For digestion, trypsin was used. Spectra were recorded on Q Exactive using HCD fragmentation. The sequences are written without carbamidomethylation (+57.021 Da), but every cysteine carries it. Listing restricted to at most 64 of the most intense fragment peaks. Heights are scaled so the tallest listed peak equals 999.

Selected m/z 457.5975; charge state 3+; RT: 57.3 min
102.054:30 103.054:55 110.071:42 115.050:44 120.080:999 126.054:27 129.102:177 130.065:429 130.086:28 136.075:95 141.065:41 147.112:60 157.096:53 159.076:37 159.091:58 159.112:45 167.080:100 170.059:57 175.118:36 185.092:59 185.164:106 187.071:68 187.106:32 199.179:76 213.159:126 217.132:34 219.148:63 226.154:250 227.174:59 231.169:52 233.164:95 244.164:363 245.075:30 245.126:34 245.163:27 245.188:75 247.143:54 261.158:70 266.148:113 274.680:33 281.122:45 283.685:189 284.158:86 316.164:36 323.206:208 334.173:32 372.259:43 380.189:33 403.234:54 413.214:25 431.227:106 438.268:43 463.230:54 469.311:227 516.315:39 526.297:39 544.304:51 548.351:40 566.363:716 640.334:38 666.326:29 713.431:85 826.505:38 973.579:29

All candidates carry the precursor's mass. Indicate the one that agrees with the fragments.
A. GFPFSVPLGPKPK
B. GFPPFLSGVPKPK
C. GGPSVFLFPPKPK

Result: C, GGPSVFLFPPKPK. Matching the b and y ions to the spectrum gives 4 for A, 4 for B and 9 for C.

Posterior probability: 0.85
Close rivals: GGPSVFIFPPKPK (confidence 0.15)
Identified fragments (top candidate): 147.112 -> y1; 244.164 -> y2; 372.259 -> y3; 469.311 -> y4; 566.363 -> y5; 283.685 -> y5++; 713.431 -> y6; 973.579 -> y8; 115.050 -> b2; 129.102 -> y1-H2O; 130.086 -> y1-NH3; 226.154 -> y2-H2O; 281.122 -> b4-H2O; 380.189 -> b5-H2O; 157.096 -> int(PS-CO); 159.112 -> int(SV-CO); 167.080 -> int(PS-H2O); 185.092 -> int(PS); 187.106 -> int(SV); 217.132 -> int(FP-CO); 219.148 -> int(VF-CO); 233.164 -> int(FL-CO); 245.126 -> int(FP); 247.143 -> int(VF); 261.158 -> int(FL); 266.148 -> int(PSV-H2O); 284.158 -> int(PSV); 316.164 -> int(SVF-H2O); 323.206 -> int(PPK); 334.173 -> int(SVF); 431.227 -> int(PSVF); 120.080 -> immonium F